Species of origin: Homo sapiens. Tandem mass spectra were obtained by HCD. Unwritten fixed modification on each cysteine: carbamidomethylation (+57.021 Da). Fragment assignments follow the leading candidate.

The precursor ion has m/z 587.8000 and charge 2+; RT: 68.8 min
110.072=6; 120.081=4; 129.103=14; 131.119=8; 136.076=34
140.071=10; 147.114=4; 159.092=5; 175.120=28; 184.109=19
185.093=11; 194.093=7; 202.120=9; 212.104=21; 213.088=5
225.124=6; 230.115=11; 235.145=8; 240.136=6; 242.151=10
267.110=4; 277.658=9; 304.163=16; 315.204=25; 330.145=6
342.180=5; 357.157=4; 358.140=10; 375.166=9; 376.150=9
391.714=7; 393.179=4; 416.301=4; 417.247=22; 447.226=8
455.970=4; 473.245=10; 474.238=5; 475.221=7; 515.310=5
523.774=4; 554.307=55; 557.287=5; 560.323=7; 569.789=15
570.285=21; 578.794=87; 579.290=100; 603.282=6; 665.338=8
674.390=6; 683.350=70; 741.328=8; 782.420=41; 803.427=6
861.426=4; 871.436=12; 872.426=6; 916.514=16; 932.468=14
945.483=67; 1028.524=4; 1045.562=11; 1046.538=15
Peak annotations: 175.12 is y1; 304.16 is y2; 417.25 is y3; 554.31 is y4; 277.66 is y4(2+); 683.35 is y5; 342.18 is y5(2+); 782.42 is y6; 391.71 is y6(2+); 945.48 is y7; 473.25 is y7(2+); 1046.54 is y8; 523.77 is y8(2+); 230.12 is b2; 393.18 is b3; 871.44 is b7; 665.34 is y5-18; 1028.52 is y8-18; 212.10 is b2-18; 213.09 is b2-17; 375.17 is b3-18; 376.15 is b3-17; 474.24 is b4-18; 475.22 is b4-17; 603.28 is b5-18; 741.33 is b6-17; 202.12 is a2; 578.79 is precursor-18(2+); 579.29 is precursor-17(2+); 267.11 is int(EH); 110.07 is immonium H; 136.08 is immonium Y
Plausible peptides:
1. QTYVEHIER	99%
Formula: C51H79N15O17
Share of listed intensity explained: 71%
Bond coverage: 8 of 8
Organism: Homo sapiens
Residues whose order the peaks leave open: none
Probable co-eluting peptide: KELEEELKR [z=2] - 416.30 is y3; 674.39 is y5; 803.43 is y6; 916.51 is y7; 1045.56 is y8